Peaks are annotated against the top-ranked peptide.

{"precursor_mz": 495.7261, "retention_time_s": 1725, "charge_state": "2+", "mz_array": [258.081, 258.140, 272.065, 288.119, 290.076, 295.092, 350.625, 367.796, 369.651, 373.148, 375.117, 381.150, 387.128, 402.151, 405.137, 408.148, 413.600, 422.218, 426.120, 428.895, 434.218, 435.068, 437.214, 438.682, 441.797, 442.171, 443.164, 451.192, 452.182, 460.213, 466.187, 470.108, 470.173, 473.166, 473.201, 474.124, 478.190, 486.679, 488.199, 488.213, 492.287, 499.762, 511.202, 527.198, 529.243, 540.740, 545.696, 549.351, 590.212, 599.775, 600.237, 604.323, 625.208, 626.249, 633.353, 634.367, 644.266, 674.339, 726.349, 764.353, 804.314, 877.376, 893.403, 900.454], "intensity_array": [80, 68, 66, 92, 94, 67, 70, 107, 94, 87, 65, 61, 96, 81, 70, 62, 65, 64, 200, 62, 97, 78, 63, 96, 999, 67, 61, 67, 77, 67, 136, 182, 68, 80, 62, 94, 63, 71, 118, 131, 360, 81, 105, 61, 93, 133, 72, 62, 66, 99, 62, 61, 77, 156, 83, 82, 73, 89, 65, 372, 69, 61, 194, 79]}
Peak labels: [(434.218, "y4+"), (604.323, "y6+ +GL"), (764.353, "y7+ +C[Carbamidomethyl]"), (893.403, "y8+ +E"), (387.128, "b3+ +PEC[Carbamidomethyl]"), (644.266, "b6+ +GLS"), (258.140, "y2-H2O+"), (438.682, "y8-NH3++"), (626.249, "b6-H2O+")]
Peptide call: PEC[Carbamidomethyl]GLSAEK
Estimated probability: 99%
PTMs: carbamidomethylation on C3; Molecular formula: C40H67N11O16S; Measured neutral mass: 989.438 Da

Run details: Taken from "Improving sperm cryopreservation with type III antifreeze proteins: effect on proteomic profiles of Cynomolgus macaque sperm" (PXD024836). Conditions of this sample: organism: Macaca fascicularis; material: sperm. Digested with trypsin. Acquisition instrument: timsTOF Pro.